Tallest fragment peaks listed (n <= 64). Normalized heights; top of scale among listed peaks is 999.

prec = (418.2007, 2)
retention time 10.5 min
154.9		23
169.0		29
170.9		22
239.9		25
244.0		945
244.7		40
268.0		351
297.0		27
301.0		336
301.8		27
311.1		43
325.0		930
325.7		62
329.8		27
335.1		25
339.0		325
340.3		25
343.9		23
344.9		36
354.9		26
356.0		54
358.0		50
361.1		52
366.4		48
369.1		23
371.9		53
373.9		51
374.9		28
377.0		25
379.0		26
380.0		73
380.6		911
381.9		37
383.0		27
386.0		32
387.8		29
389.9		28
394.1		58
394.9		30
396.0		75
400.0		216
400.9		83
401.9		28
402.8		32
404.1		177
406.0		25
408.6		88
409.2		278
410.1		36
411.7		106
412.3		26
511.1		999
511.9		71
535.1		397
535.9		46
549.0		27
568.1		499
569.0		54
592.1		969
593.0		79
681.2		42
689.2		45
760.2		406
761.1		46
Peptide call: not identified
Precursor neutral mass: 834.387 Da

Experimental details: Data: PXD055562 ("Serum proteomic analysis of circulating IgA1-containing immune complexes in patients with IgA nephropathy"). Species sampled: Homo sapiens. The study asks which serum proteins travel with IgA1 in circulating immune complexes in IgA nephropathy. Serum IgA1 from patients and healthy controls was purified and separated by size exclusion chromatography into three molecular forms: immune complexes, polymeric IgA1 and monomeric IgA1. Each form was proteolytically digested and its proteome profiled by LC-MS. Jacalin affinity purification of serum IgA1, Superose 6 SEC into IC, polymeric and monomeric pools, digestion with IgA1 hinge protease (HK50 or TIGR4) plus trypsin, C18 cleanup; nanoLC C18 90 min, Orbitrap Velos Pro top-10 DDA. Sample details: material: blood serum; extract: monomeric IgA1 fraction. The protease here was trypsin. Tandem mass spectra were obtained on LTQ Orbitrap Velos. Fragments were measured at unit resolution, so match them within 0.5 m/z.